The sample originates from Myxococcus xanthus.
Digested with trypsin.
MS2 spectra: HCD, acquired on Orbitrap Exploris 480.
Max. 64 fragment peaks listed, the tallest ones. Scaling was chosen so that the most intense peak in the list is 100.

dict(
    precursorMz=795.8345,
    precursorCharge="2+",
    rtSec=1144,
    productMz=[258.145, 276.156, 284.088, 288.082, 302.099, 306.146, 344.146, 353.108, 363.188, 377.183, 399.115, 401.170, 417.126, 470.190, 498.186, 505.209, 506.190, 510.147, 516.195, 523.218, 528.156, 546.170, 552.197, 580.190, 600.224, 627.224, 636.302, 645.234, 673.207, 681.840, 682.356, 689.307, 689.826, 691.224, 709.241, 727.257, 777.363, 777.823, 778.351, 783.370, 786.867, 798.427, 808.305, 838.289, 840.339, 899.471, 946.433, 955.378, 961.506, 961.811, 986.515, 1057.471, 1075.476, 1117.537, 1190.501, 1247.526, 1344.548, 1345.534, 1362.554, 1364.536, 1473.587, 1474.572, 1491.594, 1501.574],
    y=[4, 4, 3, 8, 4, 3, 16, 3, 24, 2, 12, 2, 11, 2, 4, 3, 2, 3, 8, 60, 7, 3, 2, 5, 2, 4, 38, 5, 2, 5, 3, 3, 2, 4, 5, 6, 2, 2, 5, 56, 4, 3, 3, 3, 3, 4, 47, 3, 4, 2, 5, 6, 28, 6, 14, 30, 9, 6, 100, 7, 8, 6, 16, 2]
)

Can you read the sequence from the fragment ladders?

The precursor ion (m/z 795.8345, charge 2+) has a neutral mass of 1589.654 Da.

From a start of water plus a proton (19.018), the y ions read from the C-terminal end:
y2 276.156: +257.138 = a gap that may be E + K, or R + T (this step gives no order)
y3 363.188: +87.032 = S
y4 523.218: +160.030 = C(+57.02)
y5 636.302: +113.084 = L/I
y6 783.370: +147.068 = F
y7 946.433: +163.063 = Y
y8 1075.476: +129.043 = E
y9 1190.501: +115.025 = D
y10 1247.526: +57.025 = G
y11 1362.554: +115.028 = D
y12 1491.594: +129.040 = E
From the last y ion to the intact peptide (MH+): 99.07 = V

Stepping through the b ions from the N-terminus, beginning from a proton (1.007):
b? 344.146: +343.139 = a gap (residues unknown)
b? 401.170: +57.024 = G
b? 516.195: +115.025 = D
b? 645.234: +129.039 = E
b? 808.305: +163.071 = Y

Partial sequence: VEDGDEYFLC(cam)S{257.138}. Mass does not tell L from I, so L stands for either.

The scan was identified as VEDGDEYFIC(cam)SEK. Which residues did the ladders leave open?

- EK: calculated 257.138, observed 257.138
Peptide mass: 1589.656 Da (calculated).

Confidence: 99%
Fragment annotation: 258.145 (y2-H2O), 276.156 (y2), 284.088 (int EDG-H2O), 288.082 (int DGD), 302.099 (int EDG), 344.146 (b3), 363.188 (y3), 401.170 (b4), 417.126 (int EDGD), 498.186 (b5-H2O), 505.209 (y4-H2O), 506.190 (y4-NH3), 516.195 (b5), 523.218 (y4), 627.224 (b6-H2O), 636.302 (y5), 645.234 (b6), 783.370 (y6), 808.305 (b7), 946.433 (y7), 1057.471 (y8-H2O), 1075.476 (y8), 1190.501 (y9), 1247.526 (y10), 1344.548 (y11-H2O), 1345.534 (y11-NH3), 1362.554 (y11), 1473.587 (y12-H2O), 1474.572 (y12-NH3), 1491.594 (y12)